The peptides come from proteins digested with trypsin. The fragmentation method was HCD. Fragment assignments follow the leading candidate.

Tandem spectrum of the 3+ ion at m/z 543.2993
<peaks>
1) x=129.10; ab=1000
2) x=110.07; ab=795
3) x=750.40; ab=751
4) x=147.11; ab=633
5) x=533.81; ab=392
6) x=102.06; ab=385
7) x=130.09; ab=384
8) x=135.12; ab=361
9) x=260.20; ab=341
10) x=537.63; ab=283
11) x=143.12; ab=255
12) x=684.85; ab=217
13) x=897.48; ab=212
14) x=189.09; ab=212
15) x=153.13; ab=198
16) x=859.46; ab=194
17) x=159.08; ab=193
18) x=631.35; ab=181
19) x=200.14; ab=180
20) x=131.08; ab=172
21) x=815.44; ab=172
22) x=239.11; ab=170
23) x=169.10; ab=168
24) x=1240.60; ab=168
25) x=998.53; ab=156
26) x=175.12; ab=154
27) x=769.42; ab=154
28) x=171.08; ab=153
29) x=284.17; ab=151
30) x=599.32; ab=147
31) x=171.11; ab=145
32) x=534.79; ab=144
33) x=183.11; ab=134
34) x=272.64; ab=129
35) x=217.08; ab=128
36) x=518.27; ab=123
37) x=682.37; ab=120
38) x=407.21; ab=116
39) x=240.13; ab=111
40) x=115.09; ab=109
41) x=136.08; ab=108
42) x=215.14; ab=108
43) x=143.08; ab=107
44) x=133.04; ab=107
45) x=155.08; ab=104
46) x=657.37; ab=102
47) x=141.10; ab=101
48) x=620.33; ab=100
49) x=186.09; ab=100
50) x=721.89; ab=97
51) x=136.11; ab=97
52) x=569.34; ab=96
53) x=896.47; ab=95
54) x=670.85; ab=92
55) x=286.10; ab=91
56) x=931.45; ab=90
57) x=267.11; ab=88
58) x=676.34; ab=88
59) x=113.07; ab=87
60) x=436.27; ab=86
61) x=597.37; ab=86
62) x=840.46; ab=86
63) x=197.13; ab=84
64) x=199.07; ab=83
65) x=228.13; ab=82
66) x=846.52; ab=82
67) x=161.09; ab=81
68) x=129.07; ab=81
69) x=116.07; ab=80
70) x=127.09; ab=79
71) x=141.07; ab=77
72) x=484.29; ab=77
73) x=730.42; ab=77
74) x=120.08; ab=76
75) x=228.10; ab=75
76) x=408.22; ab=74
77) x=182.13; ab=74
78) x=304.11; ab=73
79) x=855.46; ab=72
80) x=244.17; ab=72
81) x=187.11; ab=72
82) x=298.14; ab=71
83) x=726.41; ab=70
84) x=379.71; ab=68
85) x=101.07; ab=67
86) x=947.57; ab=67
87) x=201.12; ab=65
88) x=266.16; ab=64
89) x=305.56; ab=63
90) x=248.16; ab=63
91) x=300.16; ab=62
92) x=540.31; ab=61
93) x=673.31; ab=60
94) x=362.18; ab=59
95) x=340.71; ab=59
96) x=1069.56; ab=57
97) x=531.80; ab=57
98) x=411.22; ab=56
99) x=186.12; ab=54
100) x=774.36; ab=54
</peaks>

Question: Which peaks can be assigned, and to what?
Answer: 147.11 y1, 260.20 y2, 931.45 y8, 657.37 y11²⁺, 721.89 y12²⁺, 750.40 y13²⁺, 186.12 b2, 540.31 b10²⁺, 620.33 b11²⁺, 684.85 b12²⁺, 129.10 y1-H2O, 130.09 y1-NH3, 169.10 b2-NH3, 298.14 b3-NH3, 411.22 b4-NH3, 340.71 b6-NH3²⁺, 531.80 b10-NH3²⁺, 676.34 b12-NH3²⁺, 537.63 precursor-NH3³⁺, 300.16 internal-GEL, 102.06 Imm-E, 133.04 Imm-C(cam)

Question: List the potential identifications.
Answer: KGELLRPSPTC(cam)EIK (near certain, 99%)

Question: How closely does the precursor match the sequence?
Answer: Calculated m/z 543.2994 implies an error of -0.2 ppm.

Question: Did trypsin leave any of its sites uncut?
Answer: After K1; 1 in total.